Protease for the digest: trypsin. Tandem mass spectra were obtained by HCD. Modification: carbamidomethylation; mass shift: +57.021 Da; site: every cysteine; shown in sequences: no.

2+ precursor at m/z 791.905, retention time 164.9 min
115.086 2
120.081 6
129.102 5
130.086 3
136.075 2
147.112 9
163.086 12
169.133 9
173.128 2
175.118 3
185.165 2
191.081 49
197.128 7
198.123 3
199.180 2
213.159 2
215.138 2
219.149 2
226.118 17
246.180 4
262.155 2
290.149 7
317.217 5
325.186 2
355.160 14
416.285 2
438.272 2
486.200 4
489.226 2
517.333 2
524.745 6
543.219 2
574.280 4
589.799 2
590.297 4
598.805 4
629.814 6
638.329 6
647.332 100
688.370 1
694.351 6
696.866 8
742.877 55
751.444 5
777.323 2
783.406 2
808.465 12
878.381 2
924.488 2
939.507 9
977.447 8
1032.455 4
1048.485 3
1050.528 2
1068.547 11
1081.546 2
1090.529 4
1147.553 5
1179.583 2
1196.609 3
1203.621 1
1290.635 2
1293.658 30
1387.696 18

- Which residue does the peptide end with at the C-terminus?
  Lysine, i.e. K.

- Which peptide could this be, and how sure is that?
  {"[+43.0058]-FVPQEMGPHTVAVK": "99%"}

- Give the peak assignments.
  120.08 imm. F, 129.10 y1-H2O, 130.09 y1-NH3, 147.11 y1, 163.09 a1, 191.08 b1, 198.12 PQ-CO internal, 226.12 PQ internal, 246.18 y2, 262.16 a2, 290.15 b2, 317.22 y3, 325.19 VPQ internal, 355.16 PQE internal, 416.29 y4, 486.20 PQEM internal, 517.33 y5, 543.22 PQEMG internal, 589.80 y11-H2O^2, 590.30 y11-NH3^2, 598.81 y11^2, 638.33 y12-H2O^2, 647.33 y12^2, 696.87 y13^2, 751.44 y7, 808.47 y8, 939.51 y9, 1050.53 y10-H2O, 1068.55 y10, 1179.58 y11-NH3, 1196.61 y11, 1293.66 y12
Further peaks fit a co-eluting peptide: VPPSLLCEINTNAR (2+), giving 175.12 y1, 197.13 b2, 688.37 y6, 977.45 y8, 1090.53 y9, 1290.64 y11, 1387.70 y12